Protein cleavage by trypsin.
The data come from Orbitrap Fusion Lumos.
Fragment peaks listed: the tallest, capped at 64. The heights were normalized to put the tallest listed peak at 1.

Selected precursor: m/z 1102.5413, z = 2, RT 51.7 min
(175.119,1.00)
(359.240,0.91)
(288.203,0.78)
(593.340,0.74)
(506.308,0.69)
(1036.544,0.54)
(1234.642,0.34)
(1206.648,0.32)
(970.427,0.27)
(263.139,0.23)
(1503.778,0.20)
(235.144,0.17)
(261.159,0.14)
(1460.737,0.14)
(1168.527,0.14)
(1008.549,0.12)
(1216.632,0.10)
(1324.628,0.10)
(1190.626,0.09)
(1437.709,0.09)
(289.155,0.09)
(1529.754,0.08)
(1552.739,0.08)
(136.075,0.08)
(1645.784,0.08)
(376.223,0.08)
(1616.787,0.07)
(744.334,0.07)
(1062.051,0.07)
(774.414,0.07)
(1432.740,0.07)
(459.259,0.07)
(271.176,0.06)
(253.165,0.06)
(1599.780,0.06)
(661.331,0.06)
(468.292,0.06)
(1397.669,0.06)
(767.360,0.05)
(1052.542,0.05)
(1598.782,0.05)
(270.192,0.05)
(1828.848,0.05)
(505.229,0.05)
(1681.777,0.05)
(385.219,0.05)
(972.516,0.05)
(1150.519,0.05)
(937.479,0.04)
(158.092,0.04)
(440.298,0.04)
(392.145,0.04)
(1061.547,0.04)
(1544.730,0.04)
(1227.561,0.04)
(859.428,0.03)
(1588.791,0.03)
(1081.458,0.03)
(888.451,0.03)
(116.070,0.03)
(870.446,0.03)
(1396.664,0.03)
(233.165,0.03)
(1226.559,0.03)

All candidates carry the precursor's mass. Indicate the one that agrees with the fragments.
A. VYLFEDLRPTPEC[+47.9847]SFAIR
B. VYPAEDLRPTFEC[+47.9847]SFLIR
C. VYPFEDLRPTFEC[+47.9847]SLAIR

A, sequence VYLFEDLRPTPEC[+47.9847]SFAIR. Count the b and y ions that match: 19 for A, 4 for B and 4 for C.

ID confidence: good, 90%
Interpreted peaks:
imm Y: 136.075
y1-NH3: 158.092
y1: 175.119
int(LF-CO): 233.165
a2: 235.144
int(LF): 261.159
b2: 263.139
y2-H2O: 270.192
y2-NH3: 271.176
y2: 288.203
y3: 359.240
b3: 376.223
int(DLR): 385.219
int(FED): 392.145
int(LRPT): 468.292
int(LFED): 505.229
y4: 506.308
y5: 593.340
y6: 744.334
b6: 767.360
y8: 970.427
a8: 1008.549
b8: 1036.544
y10-H2O: 1150.519
y10: 1168.527
a10: 1206.648
b10-H2O: 1216.632
b10: 1234.642
y11: 1324.628
a12: 1432.740
y12: 1437.709
b12: 1460.737
y13: 1552.739
y14: 1681.777
y15: 1828.848